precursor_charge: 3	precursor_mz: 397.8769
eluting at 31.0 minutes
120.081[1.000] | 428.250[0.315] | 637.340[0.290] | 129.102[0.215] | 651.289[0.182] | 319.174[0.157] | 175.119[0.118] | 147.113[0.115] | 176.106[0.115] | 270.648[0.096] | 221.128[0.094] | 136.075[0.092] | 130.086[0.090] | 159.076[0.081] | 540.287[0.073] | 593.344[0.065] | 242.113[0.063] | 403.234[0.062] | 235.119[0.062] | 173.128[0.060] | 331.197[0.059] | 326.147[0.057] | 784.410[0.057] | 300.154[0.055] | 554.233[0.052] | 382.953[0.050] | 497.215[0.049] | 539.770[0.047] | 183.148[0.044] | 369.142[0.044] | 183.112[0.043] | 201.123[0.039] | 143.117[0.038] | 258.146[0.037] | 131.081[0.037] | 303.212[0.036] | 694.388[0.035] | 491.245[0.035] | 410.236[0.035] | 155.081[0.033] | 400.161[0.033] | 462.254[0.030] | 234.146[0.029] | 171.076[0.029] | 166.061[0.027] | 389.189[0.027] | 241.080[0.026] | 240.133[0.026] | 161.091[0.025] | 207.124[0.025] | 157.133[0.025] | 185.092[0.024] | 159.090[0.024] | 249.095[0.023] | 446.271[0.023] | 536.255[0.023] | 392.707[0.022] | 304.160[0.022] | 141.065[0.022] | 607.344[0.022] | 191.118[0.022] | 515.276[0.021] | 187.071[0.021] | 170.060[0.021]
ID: LPGPHFDPPSK
Conf.: near certain, 99%
Other possibilities: none close
Modifications: none
Chemical formula: C56H82N14O15
Theoretical neutral mass: 1190.6084 Da
Precursor error: +0.4 ppm
Share of listed intensity explained: 47%
Backbone bonds with an ion: 6 of 10
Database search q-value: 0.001
Source protein: (thale cress) hypothetical protein (At1g64850, A0A178WGJ4)
Order taken from the database: G3-D7
What each peak is: Imm-F 120.081, y1-H2O 129.102, y1-NH3 130.086, y1 147.113, a2 183.148, y2 234.146, y3 331.197, int HFD 400.161, y4-H2O 410.236, y4 428.250, y9++ 491.245, int PHFD 497.215, y10++ 539.770, int PGPHFD 651.289

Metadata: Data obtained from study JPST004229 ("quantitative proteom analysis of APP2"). Source organism: Arabidopsis thaliana. The peptides result from digestion with trypsin. The peptide ions were fragmented by HCD; the mass spectrometer was Orbitrap Exploris 480.